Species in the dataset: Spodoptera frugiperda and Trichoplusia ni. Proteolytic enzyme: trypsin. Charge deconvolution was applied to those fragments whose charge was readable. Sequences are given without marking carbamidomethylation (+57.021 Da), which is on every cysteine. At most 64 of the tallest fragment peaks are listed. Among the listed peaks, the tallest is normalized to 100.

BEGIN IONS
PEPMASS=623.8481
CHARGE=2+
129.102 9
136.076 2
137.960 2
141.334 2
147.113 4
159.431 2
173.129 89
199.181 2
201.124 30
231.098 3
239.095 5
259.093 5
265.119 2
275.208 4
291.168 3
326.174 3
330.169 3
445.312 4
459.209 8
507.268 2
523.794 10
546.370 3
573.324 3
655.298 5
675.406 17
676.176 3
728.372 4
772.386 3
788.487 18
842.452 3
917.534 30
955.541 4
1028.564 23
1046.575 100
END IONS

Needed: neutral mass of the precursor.
From (m/z − 1.00728) × 2 we get 1245.682 Da.

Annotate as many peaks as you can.
mz,ion
147.113,y1 +K
275.208,y2 +K
445.312,y4 +AV
675.406,y6 +ET
788.487,y7 +I
917.534,y8 +E
1046.575,y9 +E
523.794,y9++
573.324,y10++ +V
201.124,b2 +TV
330.169,b3 +E
459.209,b4 +E
129.102,y1-H2O
1028.564,y9-H2O
173.129,a2
231.098,internal ET
259.093,internal EE

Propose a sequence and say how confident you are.
* TVEEIETAVKK, very high

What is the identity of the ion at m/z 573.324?
The signal at m/z 573.324 corresponds to y10++, namely the last 10 residues (VEEIETAVKK), charge 2+.

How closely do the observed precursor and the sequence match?
Error 0.0 ppm vs. calculated m/z 623.8481.